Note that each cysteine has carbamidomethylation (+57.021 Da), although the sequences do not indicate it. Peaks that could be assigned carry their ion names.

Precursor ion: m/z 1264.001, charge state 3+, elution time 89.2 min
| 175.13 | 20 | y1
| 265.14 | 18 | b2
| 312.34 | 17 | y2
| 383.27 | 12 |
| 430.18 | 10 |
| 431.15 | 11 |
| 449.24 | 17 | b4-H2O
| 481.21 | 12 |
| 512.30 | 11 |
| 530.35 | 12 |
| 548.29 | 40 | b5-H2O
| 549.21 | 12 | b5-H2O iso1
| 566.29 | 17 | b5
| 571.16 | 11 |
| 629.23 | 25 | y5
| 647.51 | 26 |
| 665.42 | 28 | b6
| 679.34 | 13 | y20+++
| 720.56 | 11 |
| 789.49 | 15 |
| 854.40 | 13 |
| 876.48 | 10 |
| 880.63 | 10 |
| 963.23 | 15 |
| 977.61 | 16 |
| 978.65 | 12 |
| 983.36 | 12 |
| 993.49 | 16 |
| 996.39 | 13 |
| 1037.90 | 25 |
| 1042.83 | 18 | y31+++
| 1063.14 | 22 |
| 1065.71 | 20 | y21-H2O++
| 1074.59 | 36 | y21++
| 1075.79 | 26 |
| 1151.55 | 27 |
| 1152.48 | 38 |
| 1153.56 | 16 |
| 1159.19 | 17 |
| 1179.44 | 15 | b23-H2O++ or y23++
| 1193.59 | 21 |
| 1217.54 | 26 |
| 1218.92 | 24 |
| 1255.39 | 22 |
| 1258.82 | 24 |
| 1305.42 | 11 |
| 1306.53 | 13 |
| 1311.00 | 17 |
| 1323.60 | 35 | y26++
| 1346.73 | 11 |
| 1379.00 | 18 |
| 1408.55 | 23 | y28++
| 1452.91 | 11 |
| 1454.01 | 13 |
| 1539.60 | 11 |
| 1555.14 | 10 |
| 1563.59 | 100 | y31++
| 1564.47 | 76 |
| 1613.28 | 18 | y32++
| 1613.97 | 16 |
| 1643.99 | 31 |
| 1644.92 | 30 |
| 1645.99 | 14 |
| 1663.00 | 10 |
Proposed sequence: TYTTVVPVNAVSLSPLLNHVVLGGGQDASAVTTTDHR
Reliability: 90%
Explained intensity: 36%
Backbone bonds with an ion: 10 of 36
Neutral mass: 3788.981 Da

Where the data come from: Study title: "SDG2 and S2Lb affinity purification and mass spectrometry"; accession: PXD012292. The material is from Arabidopsis thaliana. Cleavage enzyme: trypsin. Spectra from Orbitrap Fusion. Expect fragment mass errors of up to 0.5 m/z.